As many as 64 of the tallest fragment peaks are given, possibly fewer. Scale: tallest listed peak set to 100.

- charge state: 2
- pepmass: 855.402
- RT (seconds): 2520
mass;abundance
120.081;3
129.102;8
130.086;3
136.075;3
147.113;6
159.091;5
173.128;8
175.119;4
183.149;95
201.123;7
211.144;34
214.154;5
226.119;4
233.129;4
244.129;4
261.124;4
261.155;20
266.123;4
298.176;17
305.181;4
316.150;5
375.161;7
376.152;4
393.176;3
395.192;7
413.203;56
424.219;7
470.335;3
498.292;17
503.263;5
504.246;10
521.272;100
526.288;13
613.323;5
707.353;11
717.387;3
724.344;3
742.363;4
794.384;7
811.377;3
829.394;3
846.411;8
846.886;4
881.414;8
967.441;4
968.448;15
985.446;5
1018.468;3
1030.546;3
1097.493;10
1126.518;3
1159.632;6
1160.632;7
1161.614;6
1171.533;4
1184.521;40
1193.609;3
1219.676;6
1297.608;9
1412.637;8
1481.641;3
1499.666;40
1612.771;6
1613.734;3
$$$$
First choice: PISDISESSSWPYNK [0.99]
Calculated monoisotopic mass: 1708.7944 Da; Share of listed intensity explained: 85%; Cleavages seen: 13 of 14; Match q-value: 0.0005; From protein: Myofilin (PSYICH_LOCUS15409, A0A9P0D7X3); Position in protein: 51-65; Measured neutral mass: 1708.789 Da
Fragment annotation: {"129.102": "y1-H2O", "130.086": "y1-NH3", "136.075": "immonium Y", "147.113": "y1", "159.091": "immonium W", "173.128": "int IS-CO", "183.149": "a2", "201.123": "int IS", "211.144": "b2", "233.129": "int PY-CO", "244.129": "y2-NH3", "261.124": "int PY", "261.155": "y2", "298.176": "b3", "316.150": "int ISD", "395.192": "b4-H2O", "413.203": "b4", "424.219": "y3", "498.292": "a5", "503.263": "y4-H2O", "504.246": "y4-NH3", "521.272": "y4", "526.288": "b5", "613.323": "b6", "707.353": "y5", "742.363": "b7", "794.384": "y6", "811.377": "b8-H2O", "829.394": "b8", "846.886": "p-NH3²⁺", "881.414": "y7", "968.448": "y8", "985.446": "b10-H2O", "1097.493": "y9", "1171.533": "b11-H2O", "1184.521": "y10", "1297.608": "y11", "1412.637": "y12", "1499.666": "y13"}

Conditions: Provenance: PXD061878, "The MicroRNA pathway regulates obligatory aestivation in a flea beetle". The sample was obtained from Psylliodes chrysocephalus. Sample conditions: material: whole body, adult females (pool of 4). Protein digestion was performed with trypsin. The instrument in this experiment was Q Exactive; ions were fragmented by HCD.